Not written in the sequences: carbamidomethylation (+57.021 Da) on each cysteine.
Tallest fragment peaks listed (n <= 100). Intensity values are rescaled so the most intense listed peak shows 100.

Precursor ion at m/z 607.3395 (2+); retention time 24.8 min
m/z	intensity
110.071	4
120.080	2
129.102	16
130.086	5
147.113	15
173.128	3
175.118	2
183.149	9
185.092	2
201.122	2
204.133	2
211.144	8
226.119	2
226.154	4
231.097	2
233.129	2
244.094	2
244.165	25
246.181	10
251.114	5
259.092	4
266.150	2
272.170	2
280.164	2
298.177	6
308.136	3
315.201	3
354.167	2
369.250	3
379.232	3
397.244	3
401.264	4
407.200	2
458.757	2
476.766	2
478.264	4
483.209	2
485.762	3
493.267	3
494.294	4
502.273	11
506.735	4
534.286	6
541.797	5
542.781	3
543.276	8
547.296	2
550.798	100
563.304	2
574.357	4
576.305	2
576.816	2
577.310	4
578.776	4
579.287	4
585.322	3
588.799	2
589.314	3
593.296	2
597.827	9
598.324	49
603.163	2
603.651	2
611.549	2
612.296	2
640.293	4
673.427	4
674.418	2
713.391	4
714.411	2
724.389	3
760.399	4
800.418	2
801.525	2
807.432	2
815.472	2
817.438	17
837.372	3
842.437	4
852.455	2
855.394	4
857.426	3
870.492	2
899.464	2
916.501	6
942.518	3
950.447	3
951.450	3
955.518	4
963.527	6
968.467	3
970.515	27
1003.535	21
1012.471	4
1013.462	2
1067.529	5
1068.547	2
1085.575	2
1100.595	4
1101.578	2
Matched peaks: 147.11 y_1 +K, 244.17 y_2 +P, 315.20 y_3 +A, 547.30 y_5 +MT, 817.44 y_8 +GGR, 916.50 y_9 +V, 458.76 y_9 2+, 1003.54 y_10 +S, 502.27 y_10 2+, 1100.60 y_11 +P, 550.80 y_11 2+, 211.14 b_2 +LP, 298.18 b_3 +S, 397.24 b_4 +V, 899.46 b_9, 970.52 b_10 +A, 485.76 b_10 2+, 534.29 b_11 2+ +P, 129.10 y_1-H2O, 130.09 y_1-NH3, 226.15 y_2-H2O, 800.42 y_8-NH3, 493.27 y_10-H2O 2+, 541.80 y_11-H2O 2+, 280.16 b_3-H2O, 379.23 b_4-H2O, 183.15 a_2, 369.25 a_4, 942.52 a_10, 598.32 p-H2O 2+, 185.09 internal PS
Possible identities:
- LPSVGGRMTAPK | confident, 99%
Chemical formula: C52H92N16O15S; Monoisotopic mass: 1212.6649 Da; Share of listed intensity explained: 63%; Neutral mass: 1212.664 Da

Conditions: Recorded for this sample: run type: standard. Fragmentation | HCD. Material: synthetic peptides.